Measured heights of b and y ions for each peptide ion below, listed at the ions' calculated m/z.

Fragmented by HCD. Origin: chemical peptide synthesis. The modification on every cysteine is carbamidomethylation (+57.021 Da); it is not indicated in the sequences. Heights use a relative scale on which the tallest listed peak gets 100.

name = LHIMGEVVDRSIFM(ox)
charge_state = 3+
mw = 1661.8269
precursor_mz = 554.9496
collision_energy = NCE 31
166.053  100.00 = y1+
251.150  72.95 = b2+
313.122  59.23 = y2+
364.234  45.14 = b3+
495.275  7.09 = b4+
552.296  6.82 = b5+
575.805  11.25 = b10++
619.322  45.83 = b11++
669.339  6.63 = y5+
675.864  24.67 = b12++
681.339  56.40 = b6+
749.398  16.64 = b13++
780.407  32.20 = b7+
784.366  56.59 = y6+
883.434  38.99 = y7+
994.503  5.22 = b9+
//

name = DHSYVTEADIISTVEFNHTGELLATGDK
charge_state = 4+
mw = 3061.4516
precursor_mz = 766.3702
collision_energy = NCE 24
509.709  18.04 = b9++
566.251  7.27 = b10++
602.257  9.68 = b5+
622.793  5.12 = b11++
701.852  6.65 = y13++
766.367  39.84 = b14++
766.373  39.84 = y14++
815.907  26.51 = y15++
832.347  7.26 = b7+
866.431  28.34 = y16++
903.384  6.56 = b8+
909.947  100.00 = y17++
966.489  48.93 = y18++
1018.411  41.21 = b9+
1023.031  7.21 = y19++
1080.545  9.04 = y20++
1131.495  25.78 = b10+
1173.530  4.54 = b21++
//

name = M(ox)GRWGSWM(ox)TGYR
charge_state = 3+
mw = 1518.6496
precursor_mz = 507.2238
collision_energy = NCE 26
175.119  6.04 = y1+
248.629  3.83 = y4++
322.147  5.54 = y5++
338.182  5.38 = y2+
346.153  4.81 = b6++
361.165  3.74 = b3+
395.204  38.01 = y3+
415.187  8.36 = y6++
439.192  14.71 = b7++
458.703  1.51 = y7++
487.213  1.64 = y8++
496.251  100.00 = y4+
512.710  8.15 = b8++
547.245  1.43 = b4+
563.234  1.59 = b9++
604.266  11.25 = b5+
643.287  50.10 = y5+
658.304  1.22 = y10++
673.276  7.11 = b11++
686.814  11.36 = y11++
691.298  35.03 = b6+
829.366  4.69 = y6+
877.377  19.98 = b7+
1024.413  1.31 = b8+
//

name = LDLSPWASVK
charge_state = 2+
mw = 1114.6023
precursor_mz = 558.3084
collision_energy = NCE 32
147.113  7.31 = y1+
229.118  22.75 = b2+
246.181  1.31 = y2+
333.213  6.65 = y3+
342.202  13.22 = b3+
344.195  13.18 = y6++
404.250  9.20 = y4+
429.234  8.87 = b4+
444.253  0.76 = y8++
590.330  4.10 = y5+
687.382  100.00 = y6+
774.414  17.41 = y7+
887.499  12.77 = y8+
1002.525  9.00 = y9+
//

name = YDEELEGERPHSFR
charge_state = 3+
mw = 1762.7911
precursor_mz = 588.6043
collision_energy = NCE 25
175.119  1.75 = y1+
279.098  35.01 = b2+
322.169  1.05 = y5++
400.220  4.03 = y6++
408.140  9.87 = b3+
409.219  0.56 = y3+
464.741  1.48 = y7++
493.252  28.08 = y8++
537.183  7.92 = b4+
557.773  42.46 = y9++
561.241  1.26 = b9++
614.315  52.05 = y10++
643.331  2.98 = y5+
650.267  2.91 = b5+
678.297  0.57 = b11++
678.836  39.38 = y11++
743.358  100.00 = y12++
779.309  1.83 = b6+
800.871  80.37 = y13++
//

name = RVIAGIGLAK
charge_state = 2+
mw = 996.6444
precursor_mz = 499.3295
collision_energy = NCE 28
147.113  86.23 = y1+
218.150  100.00 = y2+
249.163  0.40 = b5++
256.177  1.84 = b2+
305.705  5.40 = b6++
331.234  11.76 = y3+
334.216  24.94 = b7++
369.261  4.35 = b3+
388.255  22.91 = y4+
390.758  10.52 = b8++
426.277  3.64 = b9++
440.298  5.14 = b4+
497.319  15.43 = b5+
501.340  2.39 = y5+
558.361  4.50 = y6+
610.404  19.47 = b6+
629.398  4.73 = y7+
667.425  90.14 = b7+
742.482  3.69 = y8+
780.509  76.42 = b8+
841.551  5.07 = y9+
851.546  67.72 = b9+
//